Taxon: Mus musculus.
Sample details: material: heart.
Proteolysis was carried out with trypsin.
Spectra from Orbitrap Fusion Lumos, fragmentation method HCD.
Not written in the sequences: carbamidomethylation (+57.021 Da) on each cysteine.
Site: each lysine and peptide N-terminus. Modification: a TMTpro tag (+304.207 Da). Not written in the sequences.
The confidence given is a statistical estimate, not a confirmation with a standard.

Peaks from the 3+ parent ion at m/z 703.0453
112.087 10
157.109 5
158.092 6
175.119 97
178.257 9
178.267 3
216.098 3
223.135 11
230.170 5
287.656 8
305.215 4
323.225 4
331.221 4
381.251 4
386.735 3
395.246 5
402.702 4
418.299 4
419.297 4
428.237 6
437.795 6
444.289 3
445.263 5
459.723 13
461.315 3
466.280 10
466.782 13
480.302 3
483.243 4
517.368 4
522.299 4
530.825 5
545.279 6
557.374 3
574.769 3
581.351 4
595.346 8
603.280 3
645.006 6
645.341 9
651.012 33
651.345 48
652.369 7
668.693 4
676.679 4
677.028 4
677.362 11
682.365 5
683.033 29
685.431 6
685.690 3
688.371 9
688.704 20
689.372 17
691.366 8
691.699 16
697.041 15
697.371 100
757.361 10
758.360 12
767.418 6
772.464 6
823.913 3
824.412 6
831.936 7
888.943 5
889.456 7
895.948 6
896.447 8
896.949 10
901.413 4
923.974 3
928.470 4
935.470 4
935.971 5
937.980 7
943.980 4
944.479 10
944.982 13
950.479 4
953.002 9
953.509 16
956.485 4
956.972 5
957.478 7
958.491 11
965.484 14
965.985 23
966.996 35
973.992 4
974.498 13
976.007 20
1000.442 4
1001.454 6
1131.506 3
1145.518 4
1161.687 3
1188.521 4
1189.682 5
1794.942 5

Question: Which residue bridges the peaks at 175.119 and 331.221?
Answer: Difference 156.102, in line with arginine (R) (residue mass 156.101).

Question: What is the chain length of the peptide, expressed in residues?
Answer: The peptide has 15 residues.

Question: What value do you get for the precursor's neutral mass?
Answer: 2106.114 Da, calculated as (m/z − 1.00728) × 3.

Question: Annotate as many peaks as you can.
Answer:
175.119 y1
331.221 y2
445.263 y3
223.135 y3++
287.656 y4++
402.702 y6++
459.723 y7++
574.769 y9++
603.280 y10++
823.913 y14++
461.315 b1
395.246 b4++
480.302 b6++
530.825 b7++
1189.682 b8
595.346 b8++
652.369 b9++
767.418 b11++
831.936 b12++
157.109 y1-H2O
158.092 y1-NH3
428.237 y3-NH3
901.413 y7-NH3
1131.506 y9-NH3
1188.521 y10-NH3
758.360 y13-H2O++
557.374 b2-NH3
685.431 b3-NH3
772.464 b4-NH3
386.735 b4-NH3++
958.491 b14-NH3++
1161.687 a8
697.041 precursor-H2O+++
697.371 precursor-NH3+++
216.098 internal-QS
112.087 imm R-NH3
305.215 cleaved tag
824.412 y14++ isotope

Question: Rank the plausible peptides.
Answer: RLQSIGTENTEENRR
Confidence: almost certain
Competing matches: none found

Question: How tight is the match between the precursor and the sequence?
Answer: Against the calculated m/z of 703.0440, the error is +1.8 ppm.